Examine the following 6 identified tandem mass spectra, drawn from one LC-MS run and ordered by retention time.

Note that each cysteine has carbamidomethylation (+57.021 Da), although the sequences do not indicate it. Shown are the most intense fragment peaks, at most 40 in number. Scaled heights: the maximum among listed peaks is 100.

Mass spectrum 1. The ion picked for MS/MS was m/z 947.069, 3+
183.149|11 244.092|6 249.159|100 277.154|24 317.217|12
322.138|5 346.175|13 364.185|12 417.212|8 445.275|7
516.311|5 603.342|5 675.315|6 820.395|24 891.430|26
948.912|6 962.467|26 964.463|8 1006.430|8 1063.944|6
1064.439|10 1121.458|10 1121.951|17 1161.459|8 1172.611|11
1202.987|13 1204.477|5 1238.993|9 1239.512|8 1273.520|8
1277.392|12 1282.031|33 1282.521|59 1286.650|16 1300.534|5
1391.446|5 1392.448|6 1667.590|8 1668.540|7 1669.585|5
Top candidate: YISAYDDDQNCADGGPIAAGCSAQGLK with a sodium ion in place of a proton (+21.982 Da) (unlocalised), strong
Annotated peaks: 317.217 -> y3 | 445.275 -> y4 | 516.311 -> y5 | 603.342 -> y6 | 820.395 -> y8 | 891.430 -> y9 | 962.467 -> y10 | 1172.611 -> y12 | 1286.650 -> y14 | 948.912 -> y19++ | 1006.430 -> y20++ | 1063.944 -> y21++ | 1121.458 -> y22++ | 1202.987 -> y23++ | 1282.031 -> y25++ | 277.154 -> b2 | 364.185 -> b3 | 1667.590 -> b15 | 1273.520 -> y25-NH3++ | 346.175 -> b3-H2O | 417.212 -> b4-H2O | 249.159 -> a2 | 244.092 -> int DQ | 322.138 -> int SAY | 1064.439 -> y21++ isotope | 1121.951 -> y22++ isotope

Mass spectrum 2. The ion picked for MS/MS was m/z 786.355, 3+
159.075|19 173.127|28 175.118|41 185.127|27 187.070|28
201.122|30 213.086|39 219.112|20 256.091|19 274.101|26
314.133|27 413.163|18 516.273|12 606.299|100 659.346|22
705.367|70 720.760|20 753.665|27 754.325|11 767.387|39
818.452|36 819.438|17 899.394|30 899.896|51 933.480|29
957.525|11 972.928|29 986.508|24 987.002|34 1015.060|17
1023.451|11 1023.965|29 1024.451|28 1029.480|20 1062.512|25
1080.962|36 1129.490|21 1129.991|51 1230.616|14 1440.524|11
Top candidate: VPDTFGNDVCPAEDIVGTLCR, carrying a sodium ion in place of a proton (+21.982 Da) at an undetermined site, strong
Annotated peaks: 175.118 -> y1 | 606.299 -> y5 | 705.367 -> y6 | 818.452 -> y7 | 933.480 -> y8 | 1062.512 -> y9 | 1230.616 -> y11 | 899.394 -> y16++ | 972.928 -> y17++ | 1023.451 -> y18++ | 1080.962 -> y19++ | 1129.490 -> y20++ | 314.133 -> int PDT | 413.163 -> int PAED | 899.896 -> y16++ isotope | 1129.991 -> y20++ isotope

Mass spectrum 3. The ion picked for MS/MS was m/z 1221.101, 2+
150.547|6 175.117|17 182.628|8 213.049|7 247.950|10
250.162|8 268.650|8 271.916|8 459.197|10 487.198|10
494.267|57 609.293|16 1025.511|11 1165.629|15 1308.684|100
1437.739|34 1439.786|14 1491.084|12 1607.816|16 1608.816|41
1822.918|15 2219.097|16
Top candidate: GFGNGANNTGIEPSVGVFIDGVYR selected as M+1, strong
Explained intensity: 67%
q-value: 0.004
Annotated peaks: 175.117 -> y1 | 494.267 -> y4 | 609.293 -> y5 | 1308.684 -> y12 | 1437.739 -> y13 | 1607.816 -> y15 | 1822.918 -> y17 | 1608.816 -> y15 isotope

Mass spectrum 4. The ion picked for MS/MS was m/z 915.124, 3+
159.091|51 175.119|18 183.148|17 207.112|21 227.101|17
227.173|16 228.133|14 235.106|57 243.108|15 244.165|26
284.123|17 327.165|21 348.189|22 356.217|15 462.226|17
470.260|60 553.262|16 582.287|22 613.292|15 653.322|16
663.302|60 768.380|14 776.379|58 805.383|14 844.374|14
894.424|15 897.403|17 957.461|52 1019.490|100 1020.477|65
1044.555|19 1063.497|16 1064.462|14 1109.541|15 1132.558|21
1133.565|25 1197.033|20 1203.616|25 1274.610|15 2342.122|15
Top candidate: SFLGPEPSAAPIENQALGWLNSNGSGK selected as M+2, strong
Explained intensity: 61%
Annotated peaks: 462.226 -> y5 | 663.302 -> y7 | 776.379 -> y8 | 1019.490 -> y10 | 1132.558 -> y11 | 1203.616 -> y12 | 235.106 -> b2 | 348.189 -> b3 | 957.461 -> b10 | 613.292 -> b6-H2O | 207.112 -> a2 | 227.101 -> int PE | 228.133 -> int LN | 243.108 -> int NQ | 284.123 -> int GPE | 327.165 -> int PSAA | 582.287 -> int PIENQ | 653.322 -> int PIENQA | 159.091 -> imm W | 1133.565 -> y11 isotope

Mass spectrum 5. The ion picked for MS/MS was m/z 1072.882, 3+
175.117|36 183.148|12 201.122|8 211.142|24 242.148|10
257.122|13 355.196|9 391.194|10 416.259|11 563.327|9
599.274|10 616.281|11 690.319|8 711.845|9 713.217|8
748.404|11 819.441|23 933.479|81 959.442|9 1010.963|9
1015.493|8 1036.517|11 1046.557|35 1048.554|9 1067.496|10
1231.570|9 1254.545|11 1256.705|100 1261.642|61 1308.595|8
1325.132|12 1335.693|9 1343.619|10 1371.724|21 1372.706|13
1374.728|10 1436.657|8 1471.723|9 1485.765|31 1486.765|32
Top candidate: APSVFMQNGGATSLQQLNDPLINANAFAAVR selected as M+1, strong
Explained intensity: 67%
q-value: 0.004
Annotated peaks: 175.117 -> y1 | 416.259 -> y4 | 563.327 -> y5 | 748.404 -> y7 | 819.441 -> y8 | 933.479 -> y9 | 1046.557 -> y10 | 1256.705 -> y12 | 1371.724 -> y13 | 1485.765 -> y14 | 355.196 -> b4 | 1471.723 -> y28-H2O++ | 1343.619 -> b14-H2O | 183.148 -> int PL-CO | 201.122 -> int SL | 211.142 -> int PL | 242.148 -> int LQ | 257.122 -> int QQ | 690.319 -> int PSVFMQ | 1486.765 -> y14 isotope

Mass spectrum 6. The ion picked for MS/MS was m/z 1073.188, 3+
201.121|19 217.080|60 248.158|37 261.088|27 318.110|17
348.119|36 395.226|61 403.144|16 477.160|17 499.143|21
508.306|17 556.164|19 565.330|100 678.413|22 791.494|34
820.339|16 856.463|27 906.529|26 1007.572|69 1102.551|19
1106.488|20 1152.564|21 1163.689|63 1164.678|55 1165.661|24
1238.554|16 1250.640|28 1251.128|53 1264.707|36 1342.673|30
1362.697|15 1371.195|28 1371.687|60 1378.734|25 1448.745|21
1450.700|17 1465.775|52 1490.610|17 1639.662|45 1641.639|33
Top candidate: TDMEGPSPVTSLSAEDISNTGVTDLIGLFTK and a sodium ion in place of a proton (+21.982 Da), position not fixed by the fragments, strong
Annotated peaks: 248.158 -> y2 | 395.226 -> y3 | 508.306 -> y4 | 565.330 -> y5 | 678.413 -> y6 | 791.494 -> y7 | 906.529 -> y8 | 1007.572 -> y9 | 1264.707 -> y12 | 1378.734 -> y13 | 1465.775 -> y14 | 1152.564 -> y22++ | 1250.640 -> y24++ | 1342.673 -> y26++ | 1371.195 -> y27++ | 217.080 -> b2 | 348.119 -> b3 | 477.160 -> b4 | 1639.662 -> b16 | 1448.745 -> y14-NH3 | 201.121 -> int VT | 261.088 -> int ME | 318.110 -> int MEG | 1371.687 -> y27++ isotope

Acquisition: Enzyme used for proteolysis: trypsin. Spectra were acquired by HCD fragmentation; the instrument was Q Exactive.